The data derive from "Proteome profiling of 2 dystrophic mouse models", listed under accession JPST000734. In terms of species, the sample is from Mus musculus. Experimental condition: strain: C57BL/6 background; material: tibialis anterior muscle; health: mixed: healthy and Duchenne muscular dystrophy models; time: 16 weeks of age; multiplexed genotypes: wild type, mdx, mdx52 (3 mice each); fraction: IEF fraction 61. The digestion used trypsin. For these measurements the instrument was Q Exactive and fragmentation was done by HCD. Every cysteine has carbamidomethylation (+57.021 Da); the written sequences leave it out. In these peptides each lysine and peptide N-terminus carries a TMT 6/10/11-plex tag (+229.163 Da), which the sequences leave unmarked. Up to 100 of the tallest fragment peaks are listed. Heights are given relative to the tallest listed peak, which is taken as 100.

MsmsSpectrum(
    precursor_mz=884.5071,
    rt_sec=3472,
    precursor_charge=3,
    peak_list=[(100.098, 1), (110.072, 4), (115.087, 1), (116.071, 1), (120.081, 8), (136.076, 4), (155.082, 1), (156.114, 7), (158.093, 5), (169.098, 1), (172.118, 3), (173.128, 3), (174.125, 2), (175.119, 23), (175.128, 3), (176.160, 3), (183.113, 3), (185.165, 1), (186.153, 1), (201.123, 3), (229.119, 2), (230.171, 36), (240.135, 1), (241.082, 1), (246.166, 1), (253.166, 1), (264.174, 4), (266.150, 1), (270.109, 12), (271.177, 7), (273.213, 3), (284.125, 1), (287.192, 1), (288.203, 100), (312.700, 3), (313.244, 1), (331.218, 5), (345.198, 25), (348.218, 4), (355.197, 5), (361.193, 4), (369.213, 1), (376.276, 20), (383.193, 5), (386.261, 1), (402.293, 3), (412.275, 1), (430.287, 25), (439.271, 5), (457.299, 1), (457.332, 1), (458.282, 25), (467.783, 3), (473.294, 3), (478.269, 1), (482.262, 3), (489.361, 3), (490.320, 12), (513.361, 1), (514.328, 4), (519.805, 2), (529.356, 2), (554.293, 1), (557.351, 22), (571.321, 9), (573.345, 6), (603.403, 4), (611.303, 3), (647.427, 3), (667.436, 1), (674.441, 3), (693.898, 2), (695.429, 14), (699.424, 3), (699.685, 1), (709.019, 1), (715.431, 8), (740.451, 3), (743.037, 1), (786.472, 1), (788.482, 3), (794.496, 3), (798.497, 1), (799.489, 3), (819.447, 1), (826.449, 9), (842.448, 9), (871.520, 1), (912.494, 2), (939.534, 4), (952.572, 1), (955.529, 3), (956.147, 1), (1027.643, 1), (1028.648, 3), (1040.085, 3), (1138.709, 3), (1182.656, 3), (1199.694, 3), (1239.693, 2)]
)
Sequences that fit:
1. DIVP[Oxidation]GDIVEVAVGDKVPADIR, 0.50
2. DIVP[Oxidation]GDIVEVAVGDKVPADLR, 0.15
I/L variants: identical fragment masses.
Assigned peaks for the leading candidate: y1 = 175.12; y2 = 288.20; y5 = 571.32; y7 = 1027.64; y7^2+ = 514.33; y9 = 1199.69; b1 = 345.20; b2 = 458.28; b3 = 557.35; b6 = 842.45; b7 = 955.53; b19^2+ = 1182.66; y1-17 = 158.09; y2-17 = 271.18; y5-17 = 554.29; a2 = 430.29; a3 = 529.36; internal PA = 169.10; internal DI-28 = 201.12; internal DI = 229.12; internal PAD = 284.13; internal VPAD = 383.19; internal KV = 457.33; internal DK = 473.29; tag ion = 230.17